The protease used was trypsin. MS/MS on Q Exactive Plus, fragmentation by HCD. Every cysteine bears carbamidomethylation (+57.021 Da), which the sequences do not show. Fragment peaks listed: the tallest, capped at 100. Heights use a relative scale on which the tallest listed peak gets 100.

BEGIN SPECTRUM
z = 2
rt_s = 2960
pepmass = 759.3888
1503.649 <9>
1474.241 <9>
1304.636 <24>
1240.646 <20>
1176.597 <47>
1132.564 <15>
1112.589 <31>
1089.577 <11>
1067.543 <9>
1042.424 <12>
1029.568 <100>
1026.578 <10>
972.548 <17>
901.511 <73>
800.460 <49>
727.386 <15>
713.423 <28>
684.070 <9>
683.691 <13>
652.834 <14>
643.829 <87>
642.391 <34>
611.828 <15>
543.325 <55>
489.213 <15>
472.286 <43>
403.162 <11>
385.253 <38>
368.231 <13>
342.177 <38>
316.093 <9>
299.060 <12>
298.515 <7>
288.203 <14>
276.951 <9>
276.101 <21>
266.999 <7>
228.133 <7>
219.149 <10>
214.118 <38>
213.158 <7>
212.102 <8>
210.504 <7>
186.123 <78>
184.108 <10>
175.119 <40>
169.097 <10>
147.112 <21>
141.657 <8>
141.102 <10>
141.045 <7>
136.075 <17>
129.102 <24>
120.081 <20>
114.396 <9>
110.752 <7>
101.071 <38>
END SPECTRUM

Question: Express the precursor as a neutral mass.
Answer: The neutral mass is 1516.763 Da, from (m/z − 1.00728) × 2.

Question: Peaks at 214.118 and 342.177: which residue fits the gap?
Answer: Difference 128.059, in line with glutamine (Q) (residue mass 128.059).

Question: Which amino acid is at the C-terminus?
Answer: It is arginine (R).

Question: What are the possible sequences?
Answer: {"NVQM[+15.9949]GATSAVASPLR": 0.99}

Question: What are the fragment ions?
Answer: [(101.071, "Imm-Q"), (175.119, "y1"), (186.123, "a2"), (214.118, "b2"), (228.133, "internal-VQ"), (276.101, "internal-QM[+15.9949]"), (288.203, "y2"), (342.177, "b3"), (368.231, "y3-17"), (385.253, "y3"), (472.286, "y4"), (489.213, "b4"), (543.325, "y5"), (642.391, "y6"), (643.829, "y13-18(2+)"), (652.834, "y13(2+)"), (713.423, "y7"), (727.386, "prec-64(2+)"), (800.460, "y8"), (901.511, "y9"), (972.548, "y10"), (1029.568, "y11"), (1176.597, "y12")]

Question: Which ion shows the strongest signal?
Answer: m/z 1029.568 is labelled y11, which refers to the last 11 residues (GATSAVASPLR), charge 1+.

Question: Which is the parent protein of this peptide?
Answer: starch synthase (AXG93_1962s1460, A0A176WDY1), residues 181 to 195; number of other genes with the same peptide: 1.

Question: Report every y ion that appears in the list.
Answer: y1, y2, y3, y4, y5, y6, y7, y8, y9, y10, y11, y12 and y13.